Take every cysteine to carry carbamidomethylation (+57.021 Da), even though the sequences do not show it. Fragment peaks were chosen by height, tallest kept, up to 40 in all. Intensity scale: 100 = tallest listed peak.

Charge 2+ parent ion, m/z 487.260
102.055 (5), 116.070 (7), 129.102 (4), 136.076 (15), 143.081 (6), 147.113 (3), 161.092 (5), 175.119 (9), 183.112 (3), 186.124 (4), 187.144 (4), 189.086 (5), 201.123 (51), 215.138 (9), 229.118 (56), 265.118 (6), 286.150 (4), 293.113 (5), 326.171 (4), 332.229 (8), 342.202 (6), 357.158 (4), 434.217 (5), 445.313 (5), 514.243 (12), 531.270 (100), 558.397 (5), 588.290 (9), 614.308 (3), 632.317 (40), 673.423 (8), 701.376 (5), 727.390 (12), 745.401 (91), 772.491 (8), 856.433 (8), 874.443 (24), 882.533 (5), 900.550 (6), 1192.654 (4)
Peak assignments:
  102.055 immonium E
  175.119 y1
  187.144 LT-CO internal
  201.123 a2
  215.138 LT internal
  229.118 b2
  286.150 y2-NH3
  342.202 b3
  357.158 PMQ internal
  434.217 y3
  514.243 y4-NH3
  531.270 y4
  614.308 y5-H2O
  632.317 y5
  727.390 y6-H2O
  745.401 y6
  856.433 y7-H2O
  874.443 y7
Peptide candidates:
- VELTPMQR (0.99)
Modifications: none
Formula: C41H72N12O13S
Monoisotopic mass: 972.5063 Da
Cleavages seen: 6 of 7
Measured neutral mass: 972.505 Da

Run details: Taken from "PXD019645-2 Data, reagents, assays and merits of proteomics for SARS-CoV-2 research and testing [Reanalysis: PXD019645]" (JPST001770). Protease: trypsin. Instrument used: Orbitrap Fusion Lumos.